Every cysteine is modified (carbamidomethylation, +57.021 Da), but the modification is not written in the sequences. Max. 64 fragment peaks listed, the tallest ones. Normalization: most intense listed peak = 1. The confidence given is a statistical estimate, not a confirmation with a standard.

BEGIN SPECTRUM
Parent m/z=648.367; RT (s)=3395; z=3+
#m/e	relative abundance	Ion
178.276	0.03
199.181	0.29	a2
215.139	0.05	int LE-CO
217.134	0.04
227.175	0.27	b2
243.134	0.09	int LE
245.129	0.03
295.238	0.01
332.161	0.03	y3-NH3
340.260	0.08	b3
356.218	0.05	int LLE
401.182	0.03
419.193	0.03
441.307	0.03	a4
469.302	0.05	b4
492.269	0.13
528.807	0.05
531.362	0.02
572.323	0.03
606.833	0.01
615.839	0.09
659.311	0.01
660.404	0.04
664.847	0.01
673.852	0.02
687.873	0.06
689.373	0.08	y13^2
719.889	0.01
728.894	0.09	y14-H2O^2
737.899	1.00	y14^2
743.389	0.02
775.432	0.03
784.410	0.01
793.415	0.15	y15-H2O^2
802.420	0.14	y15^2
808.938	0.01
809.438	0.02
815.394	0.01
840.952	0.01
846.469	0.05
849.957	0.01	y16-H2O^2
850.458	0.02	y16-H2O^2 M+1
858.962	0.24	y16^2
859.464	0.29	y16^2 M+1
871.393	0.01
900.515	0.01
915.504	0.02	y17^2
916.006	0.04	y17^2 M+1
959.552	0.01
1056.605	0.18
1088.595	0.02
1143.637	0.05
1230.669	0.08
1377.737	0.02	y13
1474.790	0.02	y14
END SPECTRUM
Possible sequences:
1) LLLEPRAPPAPRAPDAMK (0.85)
2) other (0.15)
Modified residues: none
Neutral mass: 1942.079 Da

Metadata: The sample originates from Saccharomyces cerevisiae. Sample details: run type: fraction series; material: purified MCM2-7 double hexamer-Sld3/Sld7 protein complex; treatment: BS3 crosslinking; dose: 5 mM BS3; extract: tryptic peptides, size exclusion enriched crosslinked peptides; fraction: SEC fraction 8. Proteolysis: trypsin. The data come from Orbitrap Fusion Lumos.